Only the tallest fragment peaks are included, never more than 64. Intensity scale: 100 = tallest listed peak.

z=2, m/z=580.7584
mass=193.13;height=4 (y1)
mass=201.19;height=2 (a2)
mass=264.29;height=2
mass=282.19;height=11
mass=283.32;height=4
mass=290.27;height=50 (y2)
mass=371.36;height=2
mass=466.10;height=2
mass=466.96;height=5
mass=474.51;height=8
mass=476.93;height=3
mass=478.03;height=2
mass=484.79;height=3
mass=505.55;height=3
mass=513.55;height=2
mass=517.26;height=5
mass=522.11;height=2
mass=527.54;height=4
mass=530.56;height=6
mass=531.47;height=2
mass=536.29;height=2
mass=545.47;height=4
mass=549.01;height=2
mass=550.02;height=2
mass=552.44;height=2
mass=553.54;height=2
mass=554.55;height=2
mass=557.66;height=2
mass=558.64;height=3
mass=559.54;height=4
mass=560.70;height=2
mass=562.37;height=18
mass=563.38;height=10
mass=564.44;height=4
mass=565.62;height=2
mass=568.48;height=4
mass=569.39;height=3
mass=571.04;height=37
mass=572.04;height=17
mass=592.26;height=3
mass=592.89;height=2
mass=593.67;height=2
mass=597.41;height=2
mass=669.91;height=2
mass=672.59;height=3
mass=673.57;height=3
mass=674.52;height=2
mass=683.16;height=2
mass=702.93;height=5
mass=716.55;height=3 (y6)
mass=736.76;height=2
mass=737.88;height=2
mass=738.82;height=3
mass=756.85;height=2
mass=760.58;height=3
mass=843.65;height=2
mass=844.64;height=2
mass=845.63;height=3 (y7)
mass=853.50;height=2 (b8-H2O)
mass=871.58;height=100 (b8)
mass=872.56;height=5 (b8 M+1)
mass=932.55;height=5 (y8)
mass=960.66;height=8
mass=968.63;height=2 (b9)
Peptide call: DLSEAHFAPC[Propionamide] (80%)

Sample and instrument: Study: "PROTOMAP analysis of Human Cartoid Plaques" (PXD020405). The biological material was derived from Homo sapiens. The study compares the proteome of ruptured (ulcerated) regions of human carotid atherosclerotic plaques with stable plaque tissue from the same specimens, using the PROTOMAP approach. Recorded for this sample: material: carotid atherosclerotic plaque tissue; clinical group: carotid atherosclerosis; method: SDS-PAGE in-gel tryptic digest, label-free LC-MS/MS; fraction: gel band 6. Cleavage enzyme: trypsin. Fragmentation technique: CID. Fragment m/z values are accurate only to about 0.5.